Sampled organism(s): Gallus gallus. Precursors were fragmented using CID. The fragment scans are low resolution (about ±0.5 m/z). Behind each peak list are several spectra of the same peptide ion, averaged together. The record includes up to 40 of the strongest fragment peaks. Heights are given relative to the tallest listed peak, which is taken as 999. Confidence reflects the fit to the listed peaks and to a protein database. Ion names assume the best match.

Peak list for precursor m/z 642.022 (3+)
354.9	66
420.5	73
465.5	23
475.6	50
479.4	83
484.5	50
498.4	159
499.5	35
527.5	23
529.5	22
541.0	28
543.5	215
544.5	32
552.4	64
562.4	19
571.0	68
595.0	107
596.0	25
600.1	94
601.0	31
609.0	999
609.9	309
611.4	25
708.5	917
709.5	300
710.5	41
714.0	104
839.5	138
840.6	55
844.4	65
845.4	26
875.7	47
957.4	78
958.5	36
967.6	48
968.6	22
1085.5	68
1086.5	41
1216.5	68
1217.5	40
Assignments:
* 498.4 = y(4)+
* 611.4 = y(5)+ +I
* 708.5 = y(6)+ +P
* 354.9 = y(6)++
* 839.5 = y(7)+ +M
* 967.6 = y(8)+ +Q
* 484.5 = y(8)++
* 541.0 = y(9)++ +L
* 844.4 = b(7)+
* 957.4 = b(8)+ +L
* 479.4 = b(8)++
* 1085.5 = b(9)+ +Q
* 543.5 = b(9)++
* 1216.5 = b(10)+ +M
* 609.0 = b(10)++
* 714.0 = b(12)++ +PI
* 875.7 = b(15)++ +PLI
* 600.1 = b(10)-H2O++ or b(10)-NH3++
* 499.5 = y(4)+ iso1
* 709.5 = y(6)+ iso1
* 840.6 = y(7)+ iso1
* 845.4 = b(7)+ iso1
* 958.5 = b(8)+ iso1
* 968.6 = y(8)+ iso1
* 1086.5 = b(9)+ iso1
* 1217.5 = b(10)+ iso1
Peptide candidates:
  YHFPEGLLQMPIPLIR [probable]
Chemical formula: C92H142N22O21S | Calculated mass: 1923.0441 Da | Cleavages seen: 7 of 15 | Order not fixed by the main ion series: Y1-L7, P13-I15